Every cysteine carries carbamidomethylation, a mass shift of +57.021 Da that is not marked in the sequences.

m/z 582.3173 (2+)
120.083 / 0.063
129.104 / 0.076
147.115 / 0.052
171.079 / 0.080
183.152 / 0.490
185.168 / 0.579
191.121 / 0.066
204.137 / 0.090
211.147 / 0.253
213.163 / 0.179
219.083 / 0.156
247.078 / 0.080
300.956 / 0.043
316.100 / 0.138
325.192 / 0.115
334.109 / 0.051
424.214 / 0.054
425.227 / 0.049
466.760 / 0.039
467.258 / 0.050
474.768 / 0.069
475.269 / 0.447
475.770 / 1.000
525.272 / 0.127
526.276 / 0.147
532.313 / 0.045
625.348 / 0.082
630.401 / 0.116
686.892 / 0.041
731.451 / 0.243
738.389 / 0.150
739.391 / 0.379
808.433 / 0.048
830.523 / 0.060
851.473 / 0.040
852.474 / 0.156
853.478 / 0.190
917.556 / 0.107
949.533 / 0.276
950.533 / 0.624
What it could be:
#1 DMSVTGTAILR - 90%
Modifications: none | Elemental formula: C48H86N14O17S | Calculated monoisotopic mass: 1162.6016 Da | Precursor mass error: +15.8 ppm | Matched intensity: 13% | Bond coverage: 4 of 10 | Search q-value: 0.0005 | Order not shown by the fragments: D1-M2, G6-R11
Peak assignments:
mz,ion
630.401,y6
731.451,y7
830.523,y8
917.556,y9
247.078,b2
334.109,b3
316.100,b3-H2O
219.083,a2

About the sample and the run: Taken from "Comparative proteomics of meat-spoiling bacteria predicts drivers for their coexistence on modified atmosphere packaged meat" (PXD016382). The sample: material: bacterial cells; medium: meat simulation medium; time: exponential growth phase. The protease used was trypsin. Tandem mass spectra were obtained on Q Exactive HF-X by means of HCD fragmentation.